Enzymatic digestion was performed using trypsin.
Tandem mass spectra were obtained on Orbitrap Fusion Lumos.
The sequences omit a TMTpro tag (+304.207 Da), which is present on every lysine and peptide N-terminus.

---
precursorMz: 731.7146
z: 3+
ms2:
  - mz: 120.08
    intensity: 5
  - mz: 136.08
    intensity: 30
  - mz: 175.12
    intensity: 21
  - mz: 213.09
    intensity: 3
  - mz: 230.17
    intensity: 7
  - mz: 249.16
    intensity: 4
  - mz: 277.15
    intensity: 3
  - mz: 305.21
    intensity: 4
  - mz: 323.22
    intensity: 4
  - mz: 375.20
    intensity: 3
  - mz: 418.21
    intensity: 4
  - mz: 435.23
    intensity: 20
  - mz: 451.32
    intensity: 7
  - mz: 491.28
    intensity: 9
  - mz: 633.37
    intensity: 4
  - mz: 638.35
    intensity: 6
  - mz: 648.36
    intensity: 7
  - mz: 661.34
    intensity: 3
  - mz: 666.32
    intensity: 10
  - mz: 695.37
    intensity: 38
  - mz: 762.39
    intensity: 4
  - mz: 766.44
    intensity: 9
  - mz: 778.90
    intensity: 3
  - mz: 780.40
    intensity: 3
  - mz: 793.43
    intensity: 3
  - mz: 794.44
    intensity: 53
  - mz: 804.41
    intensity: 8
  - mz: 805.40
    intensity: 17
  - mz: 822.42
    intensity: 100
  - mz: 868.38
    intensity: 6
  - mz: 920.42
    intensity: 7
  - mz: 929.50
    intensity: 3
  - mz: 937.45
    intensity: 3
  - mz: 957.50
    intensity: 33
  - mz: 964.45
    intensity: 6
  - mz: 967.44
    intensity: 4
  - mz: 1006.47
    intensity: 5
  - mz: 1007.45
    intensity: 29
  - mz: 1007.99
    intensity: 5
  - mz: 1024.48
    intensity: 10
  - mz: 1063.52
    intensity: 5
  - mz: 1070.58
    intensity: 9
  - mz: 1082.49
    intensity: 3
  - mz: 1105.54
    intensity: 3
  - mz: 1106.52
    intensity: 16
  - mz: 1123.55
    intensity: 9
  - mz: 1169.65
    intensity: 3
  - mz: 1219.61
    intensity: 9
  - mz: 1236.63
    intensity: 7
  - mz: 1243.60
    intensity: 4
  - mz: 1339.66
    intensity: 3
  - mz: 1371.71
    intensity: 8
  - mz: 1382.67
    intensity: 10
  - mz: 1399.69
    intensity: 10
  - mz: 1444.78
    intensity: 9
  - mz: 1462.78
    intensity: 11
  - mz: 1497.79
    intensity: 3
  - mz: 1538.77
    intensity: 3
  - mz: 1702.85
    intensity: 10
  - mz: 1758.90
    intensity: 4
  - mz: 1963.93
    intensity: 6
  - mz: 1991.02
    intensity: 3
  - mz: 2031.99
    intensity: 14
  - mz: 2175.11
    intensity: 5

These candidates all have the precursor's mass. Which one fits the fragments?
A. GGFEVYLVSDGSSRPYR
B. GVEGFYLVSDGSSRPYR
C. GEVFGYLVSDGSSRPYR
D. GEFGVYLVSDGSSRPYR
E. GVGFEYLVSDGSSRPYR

Choose D, GEFGVYLVSDGSSRPYR.

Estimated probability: 0.99
Peak annotations:
m/z 175.12: y1
m/z 435.23: y3
m/z 822.42: y7
m/z 937.45: y8
m/z 1024.48: y9
m/z 1123.55: y10
m/z 1236.63: y11
m/z 1399.69: y12
m/z 1702.85: y15
m/z 491.28: b2
m/z 638.35: b3
m/z 695.37: b4
m/z 794.44: b5
m/z 957.50: b6
m/z 1070.58: b7
m/z 1169.65: b8
m/z 1371.71: b10
m/z 1758.90: b14
m/z 418.21: y3-NH3
m/z 661.34: y5-NH3
m/z 804.41: y7-H2O
m/z 805.40: y7-NH3
m/z 920.42: y8-NH3
m/z 1006.47: y9-H2O
m/z 1007.45: y9-NH3
m/z 1105.54: y10-H2O
m/z 1106.52: y10-NH3
m/z 1219.61: y11-NH3
m/z 1382.67: y12-NH3
m/z 1538.77: y14-NH3
m/z 766.44: a5
m/z 929.50: a6
m/z 249.16: internal-YL-CO
m/z 277.15: internal-YL
m/z 120.08: F immonium
m/z 136.08: Y immonium
m/z 305.21: cleaved tag